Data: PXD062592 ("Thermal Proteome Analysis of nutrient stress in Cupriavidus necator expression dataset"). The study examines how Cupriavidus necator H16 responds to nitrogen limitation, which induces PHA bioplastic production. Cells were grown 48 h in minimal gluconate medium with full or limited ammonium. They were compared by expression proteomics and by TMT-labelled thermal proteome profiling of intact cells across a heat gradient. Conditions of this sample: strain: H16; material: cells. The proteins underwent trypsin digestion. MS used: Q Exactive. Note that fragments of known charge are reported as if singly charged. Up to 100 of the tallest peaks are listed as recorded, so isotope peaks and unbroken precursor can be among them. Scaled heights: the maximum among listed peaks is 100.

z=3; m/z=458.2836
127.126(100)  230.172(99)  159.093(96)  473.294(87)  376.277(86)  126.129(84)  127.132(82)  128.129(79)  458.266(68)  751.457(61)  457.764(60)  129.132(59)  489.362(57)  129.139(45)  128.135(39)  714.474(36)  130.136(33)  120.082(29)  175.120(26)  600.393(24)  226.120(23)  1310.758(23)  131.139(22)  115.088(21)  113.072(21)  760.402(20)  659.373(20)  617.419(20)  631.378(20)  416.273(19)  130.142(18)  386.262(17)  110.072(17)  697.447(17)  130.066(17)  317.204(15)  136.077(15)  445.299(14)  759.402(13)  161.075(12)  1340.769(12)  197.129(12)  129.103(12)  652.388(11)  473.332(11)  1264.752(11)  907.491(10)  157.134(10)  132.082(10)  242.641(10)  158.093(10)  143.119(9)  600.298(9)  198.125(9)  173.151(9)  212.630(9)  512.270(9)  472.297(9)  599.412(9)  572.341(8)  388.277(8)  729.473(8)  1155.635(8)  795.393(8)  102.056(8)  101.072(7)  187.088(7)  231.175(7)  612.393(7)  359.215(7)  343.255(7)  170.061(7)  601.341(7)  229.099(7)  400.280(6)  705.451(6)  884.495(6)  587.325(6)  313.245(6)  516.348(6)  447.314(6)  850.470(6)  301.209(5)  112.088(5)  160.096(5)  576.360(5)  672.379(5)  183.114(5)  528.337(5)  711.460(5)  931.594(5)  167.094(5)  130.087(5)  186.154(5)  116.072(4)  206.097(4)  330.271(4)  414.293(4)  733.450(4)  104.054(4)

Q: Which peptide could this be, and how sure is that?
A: DK(+229.16)WPQLK(+229.16) [secure, 98%]

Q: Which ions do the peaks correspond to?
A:
imm(Q) 101.072
tag reporter 126.129
tag reporter 127.126
tag reporter 127.132
tag reporter 128.129
tag reporter 128.135
tag reporter 129.132
tag reporter 129.139
tag reporter 130.136
tag reporter 130.142
tag reporter 131.139
imm(W) 159.093
imm(W) 13C 160.096
whole tag 230.172
whole tag 13C 231.175
y1 376.277
a2 445.299
b2 473.294
y2 489.362
y3-H2O 599.412
y3-NH3 600.393
y3 617.419
a3 631.378
b3 659.373
y4-NH3 697.447
y4 714.474

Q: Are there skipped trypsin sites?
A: 1: after K2.

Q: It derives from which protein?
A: Cysteine synthase (cysK4, Q0JYL4), residues 190 to 196.

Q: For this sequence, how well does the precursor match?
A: The calculated value is m/z 458.2833, and the resulting error is +0.7 ppm.

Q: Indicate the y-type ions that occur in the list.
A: y1, y2, y3 and y4.